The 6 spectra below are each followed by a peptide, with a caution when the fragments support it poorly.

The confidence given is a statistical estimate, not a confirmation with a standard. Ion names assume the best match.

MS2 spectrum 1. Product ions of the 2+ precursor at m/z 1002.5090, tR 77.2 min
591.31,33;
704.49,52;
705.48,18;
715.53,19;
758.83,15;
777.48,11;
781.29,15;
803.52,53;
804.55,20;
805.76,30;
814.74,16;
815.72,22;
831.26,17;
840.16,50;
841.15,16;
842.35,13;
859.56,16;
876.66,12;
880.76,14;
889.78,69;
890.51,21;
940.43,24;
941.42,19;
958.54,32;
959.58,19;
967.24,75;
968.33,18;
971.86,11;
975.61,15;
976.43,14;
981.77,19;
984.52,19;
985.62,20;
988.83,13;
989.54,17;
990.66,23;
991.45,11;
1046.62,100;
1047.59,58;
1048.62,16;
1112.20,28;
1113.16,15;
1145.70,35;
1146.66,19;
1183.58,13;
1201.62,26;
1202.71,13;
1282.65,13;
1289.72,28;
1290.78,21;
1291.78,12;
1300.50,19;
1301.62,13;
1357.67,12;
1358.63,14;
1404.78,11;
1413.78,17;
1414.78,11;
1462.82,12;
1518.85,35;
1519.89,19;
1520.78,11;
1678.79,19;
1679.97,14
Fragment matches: 1046.62 [y9] | 889.78 [y17²⁺] | 1047.59 [y9 isotope] | 803.52 [y7] | 704.49 [y6] | 840.16 [y16²⁺] | 1145.70 [y10] | 1518.85 [y15] | 591.31 [y5] | 958.54 [b10] | 1289.72 [y12] | 1201.62 [b12] | 940.43 [b10-H2O] | 1290.78 [y12 isotope] | 804.55 [y7 isotope] | 959.58 [b10 isotope] | 1519.89 [y15 isotope] | 1146.66 [y10 isotope] | 1678.79 [y16] | 715.53 [b7] | 705.48 [y6 isotope] | 989.54 [y8] | 1413.78 [b14] | 859.56 [b9] | 1679.97 [y16 isotope] | 1282.65 [b13-H2O] | 1183.58 [b12-H2O] | 1202.71 [b12 isotope] | 1414.78 [b14 isotope] | 1404.78 [y13]
Possible identities:
1. ILVC[Carbamidomethyl]GGDGSVGWVLSEIDK (99%)
Mods: carbamidomethylation on C4 | Calculated monoisotopic mass: 2003.0034 Da | Explained intensity: 59% | From protein: Diacylglycerol kinase eta (Dgkh, D3YXJ0) | Order not fixed by the main ion series: G8-S9, S15-K19

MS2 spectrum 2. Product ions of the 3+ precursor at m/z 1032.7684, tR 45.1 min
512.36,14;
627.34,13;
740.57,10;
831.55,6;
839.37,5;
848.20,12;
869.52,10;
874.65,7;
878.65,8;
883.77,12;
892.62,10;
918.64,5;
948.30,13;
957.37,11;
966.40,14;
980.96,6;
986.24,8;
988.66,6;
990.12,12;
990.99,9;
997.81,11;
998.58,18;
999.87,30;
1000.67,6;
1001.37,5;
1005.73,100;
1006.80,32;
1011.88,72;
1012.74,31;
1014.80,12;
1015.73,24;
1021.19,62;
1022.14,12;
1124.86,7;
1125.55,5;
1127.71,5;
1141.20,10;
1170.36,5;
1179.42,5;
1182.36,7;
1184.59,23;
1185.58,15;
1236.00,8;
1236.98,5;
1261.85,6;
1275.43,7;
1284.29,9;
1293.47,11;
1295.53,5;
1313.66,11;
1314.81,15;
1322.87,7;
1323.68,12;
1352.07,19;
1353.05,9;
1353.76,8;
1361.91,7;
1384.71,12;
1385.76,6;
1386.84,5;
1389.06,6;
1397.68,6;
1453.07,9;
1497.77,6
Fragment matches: 1184.59 [y10] | 1352.07 [y24²⁺] | 998.58 [y8] | 1185.58 [y10 isotope] | 966.40 [y26³⁺] | 512.36 [y4] | 627.34 [y5] | 1384.71 [y12] | 990.12 [y27³⁺] | 957.37 [b18²⁺] | 1313.66 [y11] | 1293.47 [b24²⁺] | 740.57 [y6] | 869.52 [y7] | 892.62 [b17²⁺] | 1284.29 [b24-H2O²⁺] | 878.65 [y15²⁺] | 1182.36 [y20²⁺] | 1361.91 [b25²⁺] | 831.55 [b9-H2O] | 1497.77 [y13] | 1385.76 [y12 isotope] | 1127.71 [y9] | 1125.55 [b11]
Possible identities:
1. EAGHGPGKDEM[Oxidation]TDEELAEGEEEIDHAER (99%)
Mods: oxidation on M11 | Calculated monoisotopic mass: 3095.2898 Da | Explained intensity: 30% | From protein: Calcium-transporting ATPase (Atp2b3, Q0VF55) | Order not fixed by the main ion series: G3-H4, G5-K8, D9-M11, T12-D13, A26-R28

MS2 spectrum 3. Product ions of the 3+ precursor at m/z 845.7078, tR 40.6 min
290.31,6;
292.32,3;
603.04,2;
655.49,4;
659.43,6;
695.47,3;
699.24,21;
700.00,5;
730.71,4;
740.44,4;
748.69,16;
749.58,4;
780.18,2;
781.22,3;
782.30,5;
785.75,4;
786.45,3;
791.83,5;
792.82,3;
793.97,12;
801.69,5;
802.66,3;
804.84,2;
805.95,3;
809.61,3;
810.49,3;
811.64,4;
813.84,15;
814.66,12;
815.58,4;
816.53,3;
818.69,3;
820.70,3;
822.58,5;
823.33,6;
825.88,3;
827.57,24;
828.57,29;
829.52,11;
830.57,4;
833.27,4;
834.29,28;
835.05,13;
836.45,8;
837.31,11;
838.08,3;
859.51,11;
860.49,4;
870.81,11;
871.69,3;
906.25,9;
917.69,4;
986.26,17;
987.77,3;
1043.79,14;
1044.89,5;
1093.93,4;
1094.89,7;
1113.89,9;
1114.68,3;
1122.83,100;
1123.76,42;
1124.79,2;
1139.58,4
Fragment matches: 1122.83 [y21²⁺] | 699.24 [y13²⁺] | 986.26 [y18²⁺] | 748.69 [y14²⁺ or y21³⁺] | 813.84 [y15²⁺] | 1043.79 [y19²⁺] | 870.81 [y16²⁺] | 859.51 [y8] | 906.25 [y17²⁺] | 655.49 [y12²⁺] | 1139.58 [b10] | 860.49 [y8 isotope] | 292.32 [b2]
Possible identities:
1. YQGTDC[Carbamidomethyl]ALMVSANQHPATAC[Carbamidomethyl]SPR (99%)
Mods: carbamidomethylation on C6 and carbamidomethylation on C20 | Calculated monoisotopic mass: 2534.1101 Da | Explained intensity: 40% | From protein: 5-oxoprolinase (Oplah, Q3TYS9) | Order not fixed by the main ion series: Y1-Q2, G3-T4, M9-V10, A12-H15, P16-R23

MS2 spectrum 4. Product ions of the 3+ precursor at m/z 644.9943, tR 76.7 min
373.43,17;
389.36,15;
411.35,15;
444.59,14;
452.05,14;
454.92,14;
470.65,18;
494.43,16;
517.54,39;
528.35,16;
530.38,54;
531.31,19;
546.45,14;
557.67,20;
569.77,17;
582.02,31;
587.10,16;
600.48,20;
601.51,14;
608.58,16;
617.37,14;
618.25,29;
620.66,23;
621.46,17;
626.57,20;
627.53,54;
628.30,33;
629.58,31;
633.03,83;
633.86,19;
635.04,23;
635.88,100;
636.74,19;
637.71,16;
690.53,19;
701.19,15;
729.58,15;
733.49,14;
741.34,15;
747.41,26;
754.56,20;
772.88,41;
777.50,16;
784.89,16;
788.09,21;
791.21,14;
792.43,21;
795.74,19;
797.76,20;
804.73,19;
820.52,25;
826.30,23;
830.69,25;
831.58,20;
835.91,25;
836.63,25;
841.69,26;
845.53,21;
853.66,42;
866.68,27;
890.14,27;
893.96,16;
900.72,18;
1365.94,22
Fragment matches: 772.88 [b15²⁺] | 890.14 [y16²⁺] | 841.69 [y15²⁺] | 820.52 [b16-H2O²⁺] | 389.36 [y3] | 729.58 [b14²⁺] | 791.21 [y14²⁺] | 454.92 [y8²⁺]
Possible identities:
1. GPPTFEDPLAFDGLSLTR (85%)
2. other (15%)
Mods: none | Calculated monoisotopic mass: 1931.9629 Da | Explained intensity: 12% | From protein: Ecotropic viral integration site 5 like (Evi5l, H3BKQ3) | Order not fixed by the main ion series: G1-P2, F5-A10, F11-L14, L16-R18

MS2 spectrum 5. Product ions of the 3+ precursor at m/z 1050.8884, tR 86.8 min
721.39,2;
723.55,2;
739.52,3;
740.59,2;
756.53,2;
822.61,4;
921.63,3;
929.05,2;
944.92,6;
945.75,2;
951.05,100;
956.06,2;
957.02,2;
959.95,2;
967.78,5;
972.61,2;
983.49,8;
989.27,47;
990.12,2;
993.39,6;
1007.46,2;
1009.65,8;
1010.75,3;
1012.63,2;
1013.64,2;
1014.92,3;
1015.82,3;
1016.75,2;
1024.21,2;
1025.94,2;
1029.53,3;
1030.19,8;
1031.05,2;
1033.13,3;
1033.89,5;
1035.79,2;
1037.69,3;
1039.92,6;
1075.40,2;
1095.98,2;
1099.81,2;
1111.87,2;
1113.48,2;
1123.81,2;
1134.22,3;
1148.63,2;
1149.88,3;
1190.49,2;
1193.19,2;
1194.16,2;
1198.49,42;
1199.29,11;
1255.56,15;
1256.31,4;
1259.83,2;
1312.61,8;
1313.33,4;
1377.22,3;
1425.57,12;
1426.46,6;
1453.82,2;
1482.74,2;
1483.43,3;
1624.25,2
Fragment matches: 989.27 [y27³⁺] | 1198.49 [y22²⁺] | 1255.56 [y23²⁺] | 1425.57 [y26²⁺] | 1312.61 [y24²⁺] | 1009.65 [y9] | 822.61 [y15²⁺] | 1010.75 [y9 isotope] | 1014.92 [b19²⁺] | 1149.88 [y21²⁺]
Possible identities:
1. SVDPENNPTLVEVLEGVVHLPETVHTAVR (90%)
Mods: none | Calculated monoisotopic mass: 3149.6357 Da | Explained intensity: 36% | From protein: Transportin-3 (Tnpo3, Q6P2B1) | Order not fixed by the main ion series: S1-V2, P4-E5, T9-L14, E15-H19, P21-R29

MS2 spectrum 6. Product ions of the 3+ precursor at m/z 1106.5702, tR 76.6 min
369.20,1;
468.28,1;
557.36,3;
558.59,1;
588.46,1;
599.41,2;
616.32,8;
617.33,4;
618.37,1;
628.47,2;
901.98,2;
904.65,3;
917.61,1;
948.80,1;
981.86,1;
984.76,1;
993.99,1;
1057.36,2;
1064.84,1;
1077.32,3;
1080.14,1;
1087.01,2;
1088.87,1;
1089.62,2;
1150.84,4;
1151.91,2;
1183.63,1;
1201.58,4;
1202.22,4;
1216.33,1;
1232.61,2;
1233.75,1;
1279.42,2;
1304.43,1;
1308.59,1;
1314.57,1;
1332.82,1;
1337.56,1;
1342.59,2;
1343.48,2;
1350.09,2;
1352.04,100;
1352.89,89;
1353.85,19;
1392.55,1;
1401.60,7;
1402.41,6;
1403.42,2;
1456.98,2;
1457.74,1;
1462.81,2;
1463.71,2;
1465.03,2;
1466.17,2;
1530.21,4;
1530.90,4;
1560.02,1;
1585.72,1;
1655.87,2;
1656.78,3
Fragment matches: 1352.04 [y25²⁺] | 616.32 [b5] | 1401.60 [y26²⁺] | 1150.84 [y21²⁺] | 1530.21 [y28²⁺] | 617.33 [b5 isotope] | 1201.58 [y22²⁺]
Possible identities:
1. MQEQVPGFTPGLAILQVGDRDDSNLYINVK (60%)
2. other (40%)

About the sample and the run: The biological source of the sample is Mus musculus. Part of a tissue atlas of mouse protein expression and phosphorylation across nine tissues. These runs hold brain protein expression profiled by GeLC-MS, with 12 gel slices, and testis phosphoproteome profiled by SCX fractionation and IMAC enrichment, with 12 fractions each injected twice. Proteins were proteolysed with trypsin. Instrument: LTQ Orbitrap (fragmentation by CID). Expect fragment mass errors of up to 0.5 m/z.